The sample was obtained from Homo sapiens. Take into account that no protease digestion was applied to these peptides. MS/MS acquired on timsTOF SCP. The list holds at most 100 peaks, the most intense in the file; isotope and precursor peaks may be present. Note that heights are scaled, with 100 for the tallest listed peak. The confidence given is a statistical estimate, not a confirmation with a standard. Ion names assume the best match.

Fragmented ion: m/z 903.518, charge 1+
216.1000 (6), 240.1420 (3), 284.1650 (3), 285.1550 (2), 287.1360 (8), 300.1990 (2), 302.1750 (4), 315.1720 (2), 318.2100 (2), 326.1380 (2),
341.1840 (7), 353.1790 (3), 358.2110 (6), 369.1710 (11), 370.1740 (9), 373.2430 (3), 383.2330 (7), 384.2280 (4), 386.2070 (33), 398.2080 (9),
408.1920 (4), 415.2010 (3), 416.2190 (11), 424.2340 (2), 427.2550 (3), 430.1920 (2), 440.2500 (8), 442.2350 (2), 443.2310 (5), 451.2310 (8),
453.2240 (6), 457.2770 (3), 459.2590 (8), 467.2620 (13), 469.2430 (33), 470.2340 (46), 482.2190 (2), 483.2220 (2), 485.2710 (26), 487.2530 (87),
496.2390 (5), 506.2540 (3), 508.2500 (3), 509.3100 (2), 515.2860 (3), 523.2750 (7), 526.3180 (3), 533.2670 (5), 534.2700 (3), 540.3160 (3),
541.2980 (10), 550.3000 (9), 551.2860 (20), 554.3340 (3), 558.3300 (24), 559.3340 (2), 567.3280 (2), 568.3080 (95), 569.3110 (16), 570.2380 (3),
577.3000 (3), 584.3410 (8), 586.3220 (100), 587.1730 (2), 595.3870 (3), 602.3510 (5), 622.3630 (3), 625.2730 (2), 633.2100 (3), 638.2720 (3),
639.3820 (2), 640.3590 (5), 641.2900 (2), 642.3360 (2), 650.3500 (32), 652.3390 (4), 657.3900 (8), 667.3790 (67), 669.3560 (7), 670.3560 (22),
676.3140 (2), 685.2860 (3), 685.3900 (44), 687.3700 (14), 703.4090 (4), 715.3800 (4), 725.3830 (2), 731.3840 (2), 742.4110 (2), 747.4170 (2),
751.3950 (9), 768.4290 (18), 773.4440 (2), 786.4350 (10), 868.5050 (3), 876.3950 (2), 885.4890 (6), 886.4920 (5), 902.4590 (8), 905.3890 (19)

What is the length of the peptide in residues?
A total of 9 residues.

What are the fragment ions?
y3 +VTV: 318.2100
y6 +NAV: 602.3510
y7 +T: 703.4090
b3 +TVT: 302.1750
b4 +N: 416.2190
b5 +A: 487.2530
b6 +V: 586.3220
b7 +V: 685.3900
b8 +T: 786.4350
y6-H2O: 584.3410
b4-H2O: 398.2080
b5-H2O: 469.2430
b5-NH3: 470.2340
b6-H2O: 568.3080
b7-H2O: 667.3790
b8-H2O: 768.4290
a5: 459.2590
a6: 558.3300
a7: 657.3900
p-H2O: 885.4890
internal TN: 216.1000
internal NAV: 285.1550
internal TNA: 287.1360
internal VTN: 315.1720
internal NAVV: 384.2280
internal VTNA: 386.2070
a6 13C: 559.3340
b6-H2O 13C: 569.3110
p-H2O 13C: 886.4920

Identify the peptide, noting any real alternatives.
TVTNAVVTV, very strong, 99%